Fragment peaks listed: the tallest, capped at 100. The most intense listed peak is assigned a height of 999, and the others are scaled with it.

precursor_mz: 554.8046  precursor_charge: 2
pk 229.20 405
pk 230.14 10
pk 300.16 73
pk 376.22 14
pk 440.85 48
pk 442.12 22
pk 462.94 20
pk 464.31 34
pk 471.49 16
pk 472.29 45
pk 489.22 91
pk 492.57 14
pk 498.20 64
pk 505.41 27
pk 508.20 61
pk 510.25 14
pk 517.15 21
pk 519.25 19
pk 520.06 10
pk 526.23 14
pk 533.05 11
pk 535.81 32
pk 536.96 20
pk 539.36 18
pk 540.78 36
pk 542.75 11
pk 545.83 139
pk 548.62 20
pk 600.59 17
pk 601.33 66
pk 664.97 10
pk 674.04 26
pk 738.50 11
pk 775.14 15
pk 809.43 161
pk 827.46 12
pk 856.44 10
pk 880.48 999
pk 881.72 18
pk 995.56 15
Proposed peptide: [Acetyl]-ADLEVYK[TMT6plex]
Confidence: tentative, 60%
Not ruled out: anything else (tentative, 40%)
Measured neutral mass: 1107.595 Da
Matched peaks: 880.48 (y5); 440.85 (y5^2+); 498.20 (y6^2+); 229.20 (b2); 489.22 (y6-18^2+); 545.83 (parent-18^2+)

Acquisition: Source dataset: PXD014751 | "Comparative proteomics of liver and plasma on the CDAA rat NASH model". Organism: Rattus norvegicus. Enzyme: trypsin. MS2 spectra: CID, acquired on Orbitrap Fusion Lumos. Expect fragment mass errors of up to 0.5 m/z.